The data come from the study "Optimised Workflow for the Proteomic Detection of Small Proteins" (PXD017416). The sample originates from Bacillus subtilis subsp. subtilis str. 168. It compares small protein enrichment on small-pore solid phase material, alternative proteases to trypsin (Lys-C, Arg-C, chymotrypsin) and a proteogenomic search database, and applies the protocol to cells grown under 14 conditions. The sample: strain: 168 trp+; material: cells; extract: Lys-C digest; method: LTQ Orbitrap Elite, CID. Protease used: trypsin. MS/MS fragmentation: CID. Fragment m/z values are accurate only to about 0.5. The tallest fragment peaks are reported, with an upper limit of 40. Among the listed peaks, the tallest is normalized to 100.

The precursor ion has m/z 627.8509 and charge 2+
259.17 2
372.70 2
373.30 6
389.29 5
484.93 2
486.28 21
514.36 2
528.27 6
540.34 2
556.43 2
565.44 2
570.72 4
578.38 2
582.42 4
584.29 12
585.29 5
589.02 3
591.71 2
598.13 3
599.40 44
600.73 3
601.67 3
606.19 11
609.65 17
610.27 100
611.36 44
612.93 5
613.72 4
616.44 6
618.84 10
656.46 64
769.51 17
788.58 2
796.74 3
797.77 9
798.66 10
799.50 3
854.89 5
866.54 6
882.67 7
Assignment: (+43.01)-AEELIPGIELK, 90%
Chemical formula: C56H95N13O19
Monoisotopic mass: 1253.6867 Da
Precursor error: +0.4 ppm
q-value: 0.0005
From protein: Type II restriction enzyme BsuMI component YdiR (ydiR, O35025)
Position in protein: 152-162
Measured neutral mass: 1253.687 Da
Residues whose order the peaks leave open: A1-E3, P6-I8, E9-K11
Annotated peaks: 373.30 b3, 389.29 y3, 486.28 b4, 599.40 b5, 618.84 parent-H2O^2, 656.46 y6, 769.51 y7, 866.54 b8, 882.67 y8